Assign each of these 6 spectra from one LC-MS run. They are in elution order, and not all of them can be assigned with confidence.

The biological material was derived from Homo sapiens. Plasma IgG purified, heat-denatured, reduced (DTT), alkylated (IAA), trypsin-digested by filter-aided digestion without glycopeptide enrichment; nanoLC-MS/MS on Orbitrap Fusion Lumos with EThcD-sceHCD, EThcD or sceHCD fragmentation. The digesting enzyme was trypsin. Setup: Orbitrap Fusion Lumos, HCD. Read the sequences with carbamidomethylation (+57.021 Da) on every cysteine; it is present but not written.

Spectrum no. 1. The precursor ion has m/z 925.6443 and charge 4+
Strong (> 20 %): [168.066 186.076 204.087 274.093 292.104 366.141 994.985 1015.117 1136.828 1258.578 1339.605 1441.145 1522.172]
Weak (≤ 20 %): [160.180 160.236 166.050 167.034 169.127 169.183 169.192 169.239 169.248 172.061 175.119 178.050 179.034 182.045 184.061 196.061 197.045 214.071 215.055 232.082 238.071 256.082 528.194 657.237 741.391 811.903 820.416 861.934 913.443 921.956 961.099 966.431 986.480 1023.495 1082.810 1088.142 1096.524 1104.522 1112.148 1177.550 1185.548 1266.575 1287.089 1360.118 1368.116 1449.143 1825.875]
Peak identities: none made
Top hit: no confident match
Precursor neutral mass: 3698.548 Da

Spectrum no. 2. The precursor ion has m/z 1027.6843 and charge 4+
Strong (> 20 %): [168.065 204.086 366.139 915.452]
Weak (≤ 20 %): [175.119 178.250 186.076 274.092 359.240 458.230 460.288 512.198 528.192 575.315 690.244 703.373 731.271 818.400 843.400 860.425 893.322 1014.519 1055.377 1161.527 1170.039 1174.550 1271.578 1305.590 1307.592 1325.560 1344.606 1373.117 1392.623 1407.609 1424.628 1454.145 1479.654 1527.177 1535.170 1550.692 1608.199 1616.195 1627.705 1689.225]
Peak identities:
mz,ion
168.065,oxonium HexNAc-2H2O
175.119,y1
186.076,oxonium HexNAc-H2O
204.086,oxonium HexNAc
359.240,y3
366.139,oxonium HexHexNAc
458.230,y8^2
460.288,y4
512.198,oxonium HexHexNAcFuc
528.192,oxonium Hex2HexNAc
575.315,y5
703.373,y6
818.400,y7
843.400,b8-NH3
860.425,b8
915.452,y8
1014.519,y9
1170.039,Y0^2
1174.550,y10
1271.578,Y1^2
1305.590,y11
1325.560,b12
1344.606,Y1+Fuc^2
1373.117,Y2^2
1392.623,y12
1407.609,b13-NH3
1424.628,b13
1454.145,Y3^2
1479.654,y13
1535.170,Y4^2
1550.692,y14
1616.195,Y5^2
Top hit: GLTFQQN(+1768.64)ASSMCVPDQDTAIR (fairly confident, 90%)
Modifications: an N-glycan of composition HexNAc4Hex5Fuc1 on N7; Theoretical neutral mass: 4106.7077 Da; Precursor neutral mass: 4106.708 Da

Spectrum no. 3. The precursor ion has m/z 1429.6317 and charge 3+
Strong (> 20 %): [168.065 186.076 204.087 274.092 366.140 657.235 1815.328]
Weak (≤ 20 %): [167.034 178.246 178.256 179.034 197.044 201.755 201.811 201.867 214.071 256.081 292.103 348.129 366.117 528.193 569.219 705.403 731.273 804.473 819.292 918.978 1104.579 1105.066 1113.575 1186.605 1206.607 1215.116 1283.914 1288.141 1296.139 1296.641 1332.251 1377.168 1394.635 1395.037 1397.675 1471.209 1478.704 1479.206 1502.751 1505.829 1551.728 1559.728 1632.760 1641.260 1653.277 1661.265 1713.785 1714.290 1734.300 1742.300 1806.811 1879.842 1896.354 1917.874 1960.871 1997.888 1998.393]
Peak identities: none made
Top hit: no peptide assigned
Precursor neutral mass: 4285.873 Da

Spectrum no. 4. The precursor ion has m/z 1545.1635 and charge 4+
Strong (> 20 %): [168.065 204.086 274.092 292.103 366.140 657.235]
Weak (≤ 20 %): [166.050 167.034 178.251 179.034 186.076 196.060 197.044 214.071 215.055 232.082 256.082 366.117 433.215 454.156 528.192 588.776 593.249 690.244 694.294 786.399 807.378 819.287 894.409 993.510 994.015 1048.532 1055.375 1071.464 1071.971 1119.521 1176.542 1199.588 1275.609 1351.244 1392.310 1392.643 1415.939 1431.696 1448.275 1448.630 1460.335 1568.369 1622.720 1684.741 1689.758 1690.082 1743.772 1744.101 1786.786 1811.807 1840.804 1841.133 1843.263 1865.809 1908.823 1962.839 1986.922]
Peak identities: none made
Top hit: none found
Precursor neutral mass: 6176.625 Da

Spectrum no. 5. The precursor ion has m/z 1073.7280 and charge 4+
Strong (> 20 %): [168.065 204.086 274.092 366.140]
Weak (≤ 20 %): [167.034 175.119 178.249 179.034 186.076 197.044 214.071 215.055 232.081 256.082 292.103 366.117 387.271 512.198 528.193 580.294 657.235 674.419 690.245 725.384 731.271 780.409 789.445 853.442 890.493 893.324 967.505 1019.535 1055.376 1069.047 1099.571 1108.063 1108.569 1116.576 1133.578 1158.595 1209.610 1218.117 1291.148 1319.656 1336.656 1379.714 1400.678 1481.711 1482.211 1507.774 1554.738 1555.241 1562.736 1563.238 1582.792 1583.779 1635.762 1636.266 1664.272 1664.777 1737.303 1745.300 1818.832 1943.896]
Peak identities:
mz,ion
168.065,oxonium HexNAc-2H2O
175.119,y1
186.076,oxonium HexNAc-H2O
204.086,oxonium HexNAc
274.092,oxonium NeuAc-H2O
292.103,oxonium NeuAc
366.140,oxonium HexHexNAc
387.271,y3
512.198,oxonium HexHexNAcFuc
528.193,oxonium Hex2HexNAc
657.235,oxonium HexHexNAcNeuAc
674.419,y6
725.384,b7
789.445,y7
853.442,b8
890.493,y8
1019.535,y9
1099.571,b10
1116.576,Y0^2
1133.578,y10
1218.117,Y1^2
1291.148,Y1+Fuc^2
1319.656,Y2^2
1379.714,y12
1400.678,Y3^2
1481.711,Y4^2
1482.211,Y4^2+i
1507.774,y13
1562.736,Y5^2
1563.238,Y5^2+i
Top hit: LDAPTNLQFVN(+2059.73)ETDSTVLVR (fairly confident, 90%)
Modifications: an N-glycan of composition HexNAc4Hex5Fuc1NeuAc1 on N11; Theoretical neutral mass: 4290.8783 Da; Taxon: Homo sapiens; Precursor neutral mass: 4290.883 Da

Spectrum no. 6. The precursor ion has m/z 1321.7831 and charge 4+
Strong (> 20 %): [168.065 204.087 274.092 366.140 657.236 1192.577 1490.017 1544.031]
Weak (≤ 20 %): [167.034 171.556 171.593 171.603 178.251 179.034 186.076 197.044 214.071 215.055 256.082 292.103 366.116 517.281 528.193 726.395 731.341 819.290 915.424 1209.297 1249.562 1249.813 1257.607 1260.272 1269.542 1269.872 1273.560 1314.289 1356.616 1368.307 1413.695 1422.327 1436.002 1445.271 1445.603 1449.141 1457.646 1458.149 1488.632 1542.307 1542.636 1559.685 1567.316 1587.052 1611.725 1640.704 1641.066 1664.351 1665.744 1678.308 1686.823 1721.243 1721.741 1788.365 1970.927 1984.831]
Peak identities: none made
Top hit: unassigned
Precursor neutral mass: 5283.103 Da